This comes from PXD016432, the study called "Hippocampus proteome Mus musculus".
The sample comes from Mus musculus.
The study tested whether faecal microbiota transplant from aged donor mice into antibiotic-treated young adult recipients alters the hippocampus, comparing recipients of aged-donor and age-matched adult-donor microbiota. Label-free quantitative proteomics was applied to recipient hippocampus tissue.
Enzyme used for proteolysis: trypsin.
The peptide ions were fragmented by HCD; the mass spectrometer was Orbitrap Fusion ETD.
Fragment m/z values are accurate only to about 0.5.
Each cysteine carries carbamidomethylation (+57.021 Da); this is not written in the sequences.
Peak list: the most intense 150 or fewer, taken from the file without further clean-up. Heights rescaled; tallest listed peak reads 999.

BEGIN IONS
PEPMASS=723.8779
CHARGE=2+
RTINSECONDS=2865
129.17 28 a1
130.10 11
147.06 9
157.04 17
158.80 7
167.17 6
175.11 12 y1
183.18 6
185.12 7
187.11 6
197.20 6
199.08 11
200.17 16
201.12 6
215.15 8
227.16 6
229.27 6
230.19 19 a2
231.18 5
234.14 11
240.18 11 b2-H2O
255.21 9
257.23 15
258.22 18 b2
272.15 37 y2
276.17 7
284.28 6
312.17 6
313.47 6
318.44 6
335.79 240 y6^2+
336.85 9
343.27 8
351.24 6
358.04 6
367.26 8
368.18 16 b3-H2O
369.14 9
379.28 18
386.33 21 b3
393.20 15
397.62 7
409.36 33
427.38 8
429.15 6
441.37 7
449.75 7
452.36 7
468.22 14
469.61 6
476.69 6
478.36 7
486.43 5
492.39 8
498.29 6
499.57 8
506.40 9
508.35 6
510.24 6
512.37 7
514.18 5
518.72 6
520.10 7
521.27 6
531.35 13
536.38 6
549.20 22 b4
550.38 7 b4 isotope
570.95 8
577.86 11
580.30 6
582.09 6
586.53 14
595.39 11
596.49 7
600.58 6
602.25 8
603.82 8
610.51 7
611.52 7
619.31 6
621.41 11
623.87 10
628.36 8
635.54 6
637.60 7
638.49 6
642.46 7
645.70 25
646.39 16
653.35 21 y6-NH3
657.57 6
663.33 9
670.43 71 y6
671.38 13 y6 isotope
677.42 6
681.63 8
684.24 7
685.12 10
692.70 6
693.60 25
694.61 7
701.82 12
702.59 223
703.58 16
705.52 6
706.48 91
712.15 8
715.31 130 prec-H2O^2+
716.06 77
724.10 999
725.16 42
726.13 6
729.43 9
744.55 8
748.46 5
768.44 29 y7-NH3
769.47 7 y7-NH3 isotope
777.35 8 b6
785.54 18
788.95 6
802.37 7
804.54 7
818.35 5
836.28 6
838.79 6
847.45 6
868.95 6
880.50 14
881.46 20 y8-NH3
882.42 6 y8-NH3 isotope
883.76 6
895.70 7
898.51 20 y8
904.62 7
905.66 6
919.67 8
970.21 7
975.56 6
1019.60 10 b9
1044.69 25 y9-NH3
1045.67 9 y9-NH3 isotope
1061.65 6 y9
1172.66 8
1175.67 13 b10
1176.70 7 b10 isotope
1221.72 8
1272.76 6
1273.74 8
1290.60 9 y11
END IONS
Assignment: [+43.0058]-LTQYIDGQGRPR (prob. 0.90)
Mods: carbamylation on the N-terminus
Formula: C61H99N21O20
Monoisotopic mass: 1445.7375 Da
Explained intensity: 26%
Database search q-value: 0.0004